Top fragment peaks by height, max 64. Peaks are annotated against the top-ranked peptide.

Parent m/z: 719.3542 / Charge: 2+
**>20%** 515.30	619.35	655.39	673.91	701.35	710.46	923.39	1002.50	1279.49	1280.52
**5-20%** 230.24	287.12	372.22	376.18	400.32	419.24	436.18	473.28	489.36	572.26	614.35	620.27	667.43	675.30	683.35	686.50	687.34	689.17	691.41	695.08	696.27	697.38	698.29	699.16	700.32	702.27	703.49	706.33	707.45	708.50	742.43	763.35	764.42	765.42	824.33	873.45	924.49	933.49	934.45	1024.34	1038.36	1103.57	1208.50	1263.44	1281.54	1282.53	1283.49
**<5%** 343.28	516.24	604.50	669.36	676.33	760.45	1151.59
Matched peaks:
y(3)	436.18
y(5)	696.27
y(6)	824.33
y(7)	923.39
y(8)	1038.36
y(9)	1151.59
b(1)	287.12
b(2)	400.32
b(3)	515.30
b(4)	614.35
b(5)	742.43
b(6)	873.45
b(7)	1002.50
b(8)	1103.57
b(9)	1263.44
y(3)-17	419.24
a(2)	372.22
p-18^2+	710.46
b(3) 13C	516.24
y(7) 13C	924.49
Ranking:
1. [+229.1629]-GLDVQMETC[+57.0215]R (0.99)
Modifications: a TMT 6/10/11-plex tag on the N-terminus and carbamidomethylation on C9 | Theoretical neutral mass: 1436.6955 Da | Share of listed intensity explained: 49% | Neutral mass: 1436.694 Da | Stretches of unproven order: none

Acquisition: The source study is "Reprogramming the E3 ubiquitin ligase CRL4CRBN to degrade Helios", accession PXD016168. Organism(s): Homo sapiens. Protease used: trypsin. Fragment spectra were generated by CID and measured on Orbitrap Fusion Lumos. Low-resolution MS/MS; allow 0.5 m/z on fragment masses.